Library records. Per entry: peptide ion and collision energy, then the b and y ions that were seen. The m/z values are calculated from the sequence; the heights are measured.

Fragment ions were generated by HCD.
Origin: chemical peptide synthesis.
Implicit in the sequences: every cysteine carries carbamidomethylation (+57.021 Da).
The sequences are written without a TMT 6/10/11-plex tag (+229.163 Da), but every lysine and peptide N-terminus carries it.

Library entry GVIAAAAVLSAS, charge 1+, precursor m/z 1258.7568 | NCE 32
```
287.19 30 (b1)
386.26 160 (b2)
499.34 370 (b3)
570.38 390 (b4)
641.42 490 (b5)
712.46 649 (b6)
783.49 999 (b7)
882.56 859 (b8)
995.65 410 (b9)
1082.68 180 (b10)
1153.71 40 (b11)
```

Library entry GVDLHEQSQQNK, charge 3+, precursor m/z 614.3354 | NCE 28
```
309.69 30 (y3 2+)
373.72 30 (y4 2+)
376.22 529 (b5 2+)
376.28 260 (y1)
386.26 20 (b2)
417.24 30 (y5 2+)
440.74 749 (b6 2+)
481.27 60 (y6 2+)
490.32 539 (y2)
501.29 999 (b3)
504.77 809 (b7 2+)
545.79 60 (y7 2+)
548.29 370 (b8 2+)
612.31 310 (b9 2+)
618.38 480 (y3)
670.86 509 (y9 2+)
676.34 220 (b10 2+)
733.37 60 (b11 2+)
746.44 170 (y4)
751.43 190 (b5)
833.47 330 (y5)
880.47 90 (b6)
961.53 130 (y6)
1008.53 30 (b7)
1090.57 80 (y7)
1095.56 10 (b8)
```

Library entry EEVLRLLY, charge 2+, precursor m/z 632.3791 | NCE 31
```
182.08 300 (y1)
359.21 220 (b1)
428.76 719 (b5 2+)
485.30 350 (b6 2+)
488.26 330 (b2)
541.84 999 (b7 2+)
564.35 170 (y4)
587.32 599 (b3)
677.43 250 (y5)
700.41 290 (b4)
776.50 390 (y6)
856.51 110 (b5)
905.55 260 (y7)
```

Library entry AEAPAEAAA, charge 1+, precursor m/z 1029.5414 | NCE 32
```
301.21 180 (b1)
430.25 819 (b2)
501.29 999 (b3)
529.26 170 (y6)
598.34 140 (b4)
600.30 40 (y7)
669.38 210 (b5)
798.42 559 (b6)
869.46 410 (b7)
940.49 260 (b8)
```

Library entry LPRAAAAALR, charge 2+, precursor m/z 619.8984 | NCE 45
```
175.12 999 (y1)
288.20 50 (y2)
343.25 450 (b1)
359.24 30 (y3)
369.74 30 (b5 2+)
405.26 50 (b6 2+)
430.28 50 (y4)
440.78 90 (b7 2+)
448.77 110 (y9 2+)
476.30 80 (b8 2+)
501.31 50 (y5)
532.84 30 (b9 2+)
572.35 80 (y6)
596.41 40 (b3)
643.39 180 (y7)
667.45 10 (b4)
738.48 10 (b5)
809.52 60 (b6)
896.54 30 (y9)
951.59 110 (b8)
```

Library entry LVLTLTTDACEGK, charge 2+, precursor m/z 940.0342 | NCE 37
```
343.25 999 (b1)
376.28 180 (y1)
433.30 490 (y2)
442.32 949 (b2)
555.41 539 (b3)
562.34 180 (y3)
656.45 490 (b4)
722.37 210 (y4)
769.54 190 (b5)
793.41 559 (y5)
870.59 130 (b6)
908.43 170 (y6)
971.63 20 (b7)
1009.48 200 (y7)
1086.66 180 (b8)
1110.53 310 (y8)
1157.70 40 (b9)
1223.61 180 (y9)
1317.73 20 (b10)
1324.66 230 (y10)
1437.75 180 (y11)
1446.77 30 (b11)
1503.79 10 (b12)
1536.81 100 (y12)
```

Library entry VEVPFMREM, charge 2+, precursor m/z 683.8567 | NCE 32
```
150.06 80 (y1)
329.24 440 (b1)
458.28 809 (b2)
544.81 649 (b7 2+)
557.35 999 (b3)
609.33 350 (b8 2+)
801.47 679 (b5)
810.36 899 (y6)
909.43 639 (y7)
932.51 320 (b6)
1038.47 869 (y8)
```

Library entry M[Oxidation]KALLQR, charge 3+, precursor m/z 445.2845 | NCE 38
```
175.12 999 (y1)
303.18 34 (y2)
367.74 85 (b2 2+)
377.21 34 (b1)
403.25 152 (b3 2+)
416.26 102 (y3)
459.80 254 (b4 2+)
479.32 745 (y6 2+)
516.34 119 (b5 2+)
529.35 85 (y4)
580.37 51 (b6 2+)
600.38 169 (y5)
```

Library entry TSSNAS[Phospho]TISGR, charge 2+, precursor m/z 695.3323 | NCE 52
```
175.12 999 (y1)
232.14 240 (y2)
319.17 250 (y3)
331.22 410 (b1)
418.25 330 (b2)
432.26 140 (y4)
505.28 310 (b3)
619.32 539 (b4)
690.36 120 (b5)
```

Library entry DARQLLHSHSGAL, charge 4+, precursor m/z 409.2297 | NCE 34
```
132.10 579 (y1)
203.14 60 (y2)
286.67 100 (b3 2+)
345.20 999 (b1)
350.70 130 (b4 2+)
355.21 40 (b7 3+)
384.22 30 (b8 3+)
407.24 220 (b5 2+)
429.91 120 (b9 3+)
430.57 40 (y12 3+)
458.92 340 (b10 3+)
463.78 250 (b6 2+)
477.93 789 (b11 3+)
501.61 100 (b12 3+)
532.31 689 (b7 2+)
575.83 539 (b8 2+)
644.36 50 (b9 2+)
926.56 70 (b6)
```

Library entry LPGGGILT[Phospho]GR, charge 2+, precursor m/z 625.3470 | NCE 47
```
175.12 460 (y1)
232.14 410 (y2)
343.25 999 (b1)
440.31 30 (b2)
497.33 50 (b3)
554.35 90 (b4)
611.37 390 (b5)
724.46 120 (b6)
837.54 10 (b7)
```